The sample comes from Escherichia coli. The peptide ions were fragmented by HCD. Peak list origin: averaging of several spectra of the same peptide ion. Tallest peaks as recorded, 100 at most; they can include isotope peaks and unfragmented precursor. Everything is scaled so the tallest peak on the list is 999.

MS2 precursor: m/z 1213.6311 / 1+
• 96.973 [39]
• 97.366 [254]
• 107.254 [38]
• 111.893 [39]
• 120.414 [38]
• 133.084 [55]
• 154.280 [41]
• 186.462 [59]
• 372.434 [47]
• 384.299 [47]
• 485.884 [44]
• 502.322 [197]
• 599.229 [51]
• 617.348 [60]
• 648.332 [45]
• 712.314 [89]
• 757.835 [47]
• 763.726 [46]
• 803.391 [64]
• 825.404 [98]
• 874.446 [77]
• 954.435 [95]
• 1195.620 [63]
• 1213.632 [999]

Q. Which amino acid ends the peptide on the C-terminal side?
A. Lysine, written K.

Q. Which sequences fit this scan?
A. LPEAGEDLELK
Confidence: 0.99
Runners-up: -

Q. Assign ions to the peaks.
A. 502.322 = y4; 599.229 = internal-PEAGED; 617.348 = y5; 712.314 = b7; 825.404 = b8; 874.446 = y8; 954.435 = b9; 1195.620 = parent-H2O; 1213.632 = parent

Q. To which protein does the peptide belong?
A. tRNA-modifying protein YgfZ (ygfZ, P0ADE8), residues 258 to 268.

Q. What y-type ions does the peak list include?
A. y4, y5 and y8.

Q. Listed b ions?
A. b7, b8 and b9.